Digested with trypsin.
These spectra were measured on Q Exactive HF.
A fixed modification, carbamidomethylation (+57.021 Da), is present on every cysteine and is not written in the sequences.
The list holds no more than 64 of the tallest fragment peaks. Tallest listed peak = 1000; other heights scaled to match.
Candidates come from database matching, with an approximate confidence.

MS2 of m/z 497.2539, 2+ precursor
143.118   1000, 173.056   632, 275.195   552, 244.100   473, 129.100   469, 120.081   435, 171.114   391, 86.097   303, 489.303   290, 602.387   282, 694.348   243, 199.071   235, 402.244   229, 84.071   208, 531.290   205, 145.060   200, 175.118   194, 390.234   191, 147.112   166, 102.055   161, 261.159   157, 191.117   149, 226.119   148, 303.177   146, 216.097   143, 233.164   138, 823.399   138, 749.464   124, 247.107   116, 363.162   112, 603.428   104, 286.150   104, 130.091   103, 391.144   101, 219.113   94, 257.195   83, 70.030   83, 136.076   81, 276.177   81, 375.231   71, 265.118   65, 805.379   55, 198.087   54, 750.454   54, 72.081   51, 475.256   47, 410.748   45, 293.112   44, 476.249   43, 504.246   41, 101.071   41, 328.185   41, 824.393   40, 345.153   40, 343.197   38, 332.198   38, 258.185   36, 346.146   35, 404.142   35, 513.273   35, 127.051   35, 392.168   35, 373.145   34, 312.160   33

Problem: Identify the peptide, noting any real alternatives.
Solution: GLEYEVQR (confident)

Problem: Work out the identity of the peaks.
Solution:
immonium V 72.08
immonium L/I 86.10
immonium Q 101.07
immonium E 102.06
immonium Y 136.08
a2 143.12
b2 171.11
y1 175.12
y2-NH3 286.15
y2 303.18
y3 402.24
y4-H2O 513.27
y4 531.29
y5 694.35
y6-H2O 805.38
y6 823.40

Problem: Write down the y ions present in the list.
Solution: y1, y2, y3, y4, y5 and y6.